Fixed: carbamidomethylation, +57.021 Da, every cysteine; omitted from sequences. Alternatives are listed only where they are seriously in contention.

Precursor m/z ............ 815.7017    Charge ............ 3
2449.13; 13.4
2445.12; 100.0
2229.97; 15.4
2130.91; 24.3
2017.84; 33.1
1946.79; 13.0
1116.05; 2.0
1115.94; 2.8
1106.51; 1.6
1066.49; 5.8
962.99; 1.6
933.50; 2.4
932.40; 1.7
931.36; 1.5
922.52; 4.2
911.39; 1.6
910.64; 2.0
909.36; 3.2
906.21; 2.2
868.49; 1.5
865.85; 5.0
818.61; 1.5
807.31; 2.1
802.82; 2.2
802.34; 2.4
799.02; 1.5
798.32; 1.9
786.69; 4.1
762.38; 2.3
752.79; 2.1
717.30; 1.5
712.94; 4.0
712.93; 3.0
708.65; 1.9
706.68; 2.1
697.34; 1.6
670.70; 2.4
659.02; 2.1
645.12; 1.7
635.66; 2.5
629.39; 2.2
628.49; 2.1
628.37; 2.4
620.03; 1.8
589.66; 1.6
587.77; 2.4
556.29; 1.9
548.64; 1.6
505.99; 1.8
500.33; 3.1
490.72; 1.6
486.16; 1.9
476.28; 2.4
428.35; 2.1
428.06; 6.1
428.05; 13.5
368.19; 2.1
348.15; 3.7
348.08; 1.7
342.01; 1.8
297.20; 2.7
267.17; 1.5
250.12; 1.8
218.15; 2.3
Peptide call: SKVLAESESSAFEDQCGRCER
Posterior probability: 90%
Modifications: only the fixed ones
Elemental formula: C97H157N31O39S2
Mass error: +5.6 ppm
Share of listed intensity explained: 59%
Order not fixed by the main ion series: E8-R21
Peak assignments: 2445.12 [precursor], 2017.84 [y17], 2130.91 [y18], 2229.97 [y19], 1946.79 [y16], 865.85 [y14(2+)], 786.69 [y20(3+)], 909.36 [y15(2+)], 297.20 [b3-H2O], 628.37 [b6]

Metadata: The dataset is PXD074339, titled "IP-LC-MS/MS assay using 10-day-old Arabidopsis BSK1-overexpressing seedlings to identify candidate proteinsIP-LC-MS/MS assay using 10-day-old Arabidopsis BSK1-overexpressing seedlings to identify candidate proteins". Source organism: Arabidopsis thaliana. Enzymatic digestion was performed using trypsin. Mass spectrometer timsTOF Pro, fragmentation CID.